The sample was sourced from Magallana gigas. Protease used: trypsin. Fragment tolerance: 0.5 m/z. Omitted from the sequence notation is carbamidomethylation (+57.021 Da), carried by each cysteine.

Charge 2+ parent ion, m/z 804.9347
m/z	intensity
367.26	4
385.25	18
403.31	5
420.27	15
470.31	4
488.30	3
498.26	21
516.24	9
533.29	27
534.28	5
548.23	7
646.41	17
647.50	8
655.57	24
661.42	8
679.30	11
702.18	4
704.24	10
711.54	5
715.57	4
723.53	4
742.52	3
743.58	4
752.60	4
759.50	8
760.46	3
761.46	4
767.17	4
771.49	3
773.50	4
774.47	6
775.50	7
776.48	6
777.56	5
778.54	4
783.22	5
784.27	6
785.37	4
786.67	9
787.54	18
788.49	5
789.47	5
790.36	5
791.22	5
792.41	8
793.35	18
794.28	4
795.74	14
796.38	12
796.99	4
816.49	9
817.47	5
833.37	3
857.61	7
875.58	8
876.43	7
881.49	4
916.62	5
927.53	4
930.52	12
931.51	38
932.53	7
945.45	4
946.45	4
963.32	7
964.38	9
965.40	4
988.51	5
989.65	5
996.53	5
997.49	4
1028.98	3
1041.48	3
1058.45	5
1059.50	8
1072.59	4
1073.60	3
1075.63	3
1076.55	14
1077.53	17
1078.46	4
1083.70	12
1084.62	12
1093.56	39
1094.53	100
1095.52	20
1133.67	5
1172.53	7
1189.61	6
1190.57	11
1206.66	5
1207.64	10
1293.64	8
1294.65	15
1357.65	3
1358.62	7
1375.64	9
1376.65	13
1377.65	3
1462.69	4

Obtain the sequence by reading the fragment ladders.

Precursor m/z = 804.9347, charge = 2+, neutral mass = 1607.855 Da.

y-ion series, C-terminus onward, starting at 19.018 (water plus a proton):
y 420.27: +401.25 = an unread stretch
y 533.29: +113.02 = L/I
y 646.41: +113.12 = L/I
y 759.50: +113.09 = L/I
y 816.49: +56.99 = G
y 930.52: +114.03 = N
y 1093.56: +163.04 = Y
y 1206.66: +113.10 = L/I
y 1293.64: +86.98 = S
Whole peptide (MH+) minus the last y ion: 315.22 = a gap that fits E + W (order open)

b series, N-terminal residue first, counted from a proton (1.007):
b 516.24: +515.23 = an unread stretch
b 679.30: +163.06 = Y
b 793.35: +114.05 = N
b 1076.55: +283.20 = a gap that fits P + W (order open)
b 1375.64: +299.09 = a gap that fits L/I + W (order open)
b 1462.69: +87.05 = S
The last b ion falls 128.16 short of MH+ minus water, which corresponds to K/Q

The complement of y 420.27 lies 186.04 from b 1375.64: W

Reading, N- to C-terminus: (315.22 Da)SLYNGLLLWS(K/Q) (unresolved stretches are given as masses). Any L could be I.

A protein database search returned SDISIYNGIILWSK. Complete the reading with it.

315.22 Da is SDI, whose residues add up to 315.143.
Total: 1607.856 Da calculated, 1607.855 Da from the precursor.

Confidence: 99%
Peak assignments: y(3) 420.27; y(4) 533.29; y(5) 646.41; y(6) 759.50; y(7) 816.49; y(8) 930.52; y(9) 1093.56; y(10) 1206.66; y(11) 1293.64; b(5) 516.24; b(6) 679.30; b(7) 793.35; b(10) 1076.55; b(12) 1375.64; b(13) 1462.69; y(6)-NH3 742.52; y(9)-H2O 1075.63; b(4)-H2O 385.25; b(5)-H2O 498.26; b(6)-H2O 661.42; b(8)-NH3 833.37; b(9)-H2O 945.45; b(9)-NH3 946.45; b(10)-H2O 1058.45; b(10)-NH3 1059.50; b(11)-NH3 1172.53; b(12)-H2O 1357.65; b(12)-NH3 1358.62; a(5) 488.30; p-H2O^2 795.74; y(4) M+1 534.28; y(6) M+1 760.46; b(7) M+1 794.28; y(7) M+1 817.47